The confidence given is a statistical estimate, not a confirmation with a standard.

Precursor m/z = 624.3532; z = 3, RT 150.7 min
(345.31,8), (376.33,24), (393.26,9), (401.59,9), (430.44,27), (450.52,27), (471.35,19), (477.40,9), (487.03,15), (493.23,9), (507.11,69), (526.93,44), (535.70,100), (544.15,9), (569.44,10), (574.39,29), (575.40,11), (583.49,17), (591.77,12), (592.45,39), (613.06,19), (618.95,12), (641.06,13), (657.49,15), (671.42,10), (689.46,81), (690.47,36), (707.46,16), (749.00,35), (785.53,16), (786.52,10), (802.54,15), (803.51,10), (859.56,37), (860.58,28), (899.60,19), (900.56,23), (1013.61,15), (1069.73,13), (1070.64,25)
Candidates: unassigned

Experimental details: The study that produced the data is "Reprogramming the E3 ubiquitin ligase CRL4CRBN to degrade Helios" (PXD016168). Taxonomy: Homo sapiens. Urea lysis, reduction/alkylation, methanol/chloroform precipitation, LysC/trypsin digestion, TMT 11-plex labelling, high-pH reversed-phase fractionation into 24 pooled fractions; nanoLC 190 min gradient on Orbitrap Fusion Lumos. Recorded for this sample: run type: fraction series; strain: Jurkat; material: cells; health: T-cell acute lymphoblastic leukemia cell line; time: 4 hours; tmt channels: vehicle (DMSO) x3, ALV1 1 µM, ALV2 1 µM; fraction: 11. Proteolysis: trypsin. Mass spectrometer: Orbitrap Fusion Lumos. Fragmentation method: CID. Expect fragment mass errors of up to 0.5 m/z.